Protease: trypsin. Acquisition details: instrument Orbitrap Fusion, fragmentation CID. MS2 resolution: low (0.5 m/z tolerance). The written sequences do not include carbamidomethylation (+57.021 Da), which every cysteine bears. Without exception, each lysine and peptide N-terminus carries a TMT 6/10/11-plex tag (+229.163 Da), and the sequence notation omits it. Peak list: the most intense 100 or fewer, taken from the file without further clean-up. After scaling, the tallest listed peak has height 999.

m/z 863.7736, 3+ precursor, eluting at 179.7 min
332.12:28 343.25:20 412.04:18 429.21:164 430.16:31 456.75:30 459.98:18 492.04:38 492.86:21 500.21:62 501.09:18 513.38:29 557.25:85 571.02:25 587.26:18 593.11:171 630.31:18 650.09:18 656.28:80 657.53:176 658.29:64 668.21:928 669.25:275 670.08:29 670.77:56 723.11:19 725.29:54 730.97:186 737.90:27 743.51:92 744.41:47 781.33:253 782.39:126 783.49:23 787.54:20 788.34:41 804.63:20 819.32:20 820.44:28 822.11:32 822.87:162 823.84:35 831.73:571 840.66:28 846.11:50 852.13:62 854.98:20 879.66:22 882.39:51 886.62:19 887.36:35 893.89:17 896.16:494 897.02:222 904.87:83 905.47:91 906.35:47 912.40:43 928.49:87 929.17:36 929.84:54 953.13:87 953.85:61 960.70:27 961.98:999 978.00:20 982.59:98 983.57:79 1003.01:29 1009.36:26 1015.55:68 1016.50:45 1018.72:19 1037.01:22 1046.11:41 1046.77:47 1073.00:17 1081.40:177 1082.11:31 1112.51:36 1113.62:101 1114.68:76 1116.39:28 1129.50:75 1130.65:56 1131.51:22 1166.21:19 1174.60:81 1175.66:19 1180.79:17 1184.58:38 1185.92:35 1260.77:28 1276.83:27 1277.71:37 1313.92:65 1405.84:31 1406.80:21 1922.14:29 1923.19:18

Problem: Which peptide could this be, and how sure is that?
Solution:
#1 LAEISPAAMAEFNSFLPAAWSH: 0.99

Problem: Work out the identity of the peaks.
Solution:
429.21: y3+
500.21: y4+
668.21: y6+
781.33: y7+
928.49: y8+
1015.55: y9+
1129.50: y10+
343.25: b1+
656.28: b4+
743.51: b5+
982.59: b8+
1113.62: b9+
557.25: b9++
1184.58: b10+
593.11: b10++
657.53: b11++
730.97: b12++
831.73: b14++
904.87: b15++
1922.14: b16+
961.98: b16++
1081.40: b19++
1174.60: b20++
1112.51: y10-NH3+
896.16: b15-H2O++
822.87: b14-H2O++ or b14-NH3++
430.16: y3+ isotope
501.09: y4+ isotope
669.25: y6+ isotope
744.41: b5+ isotope
782.39: y7+ isotope
983.57: b8+ isotope
1016.50: y9+ isotope
1114.68: b9+ isotope
1130.65: y10+ isotope
1923.19: b16+ isotope

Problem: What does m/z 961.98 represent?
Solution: m/z 961.98 represents b16++, namely the first 16 residues (LAEISPAAMAEFNSFL), charge 2+.

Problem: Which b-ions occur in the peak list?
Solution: b1, b4, b5, b8, b9, b10, b11, b12, b14, b15, b16, b19 and b20.

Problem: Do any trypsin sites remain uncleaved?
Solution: Missed sites: 0.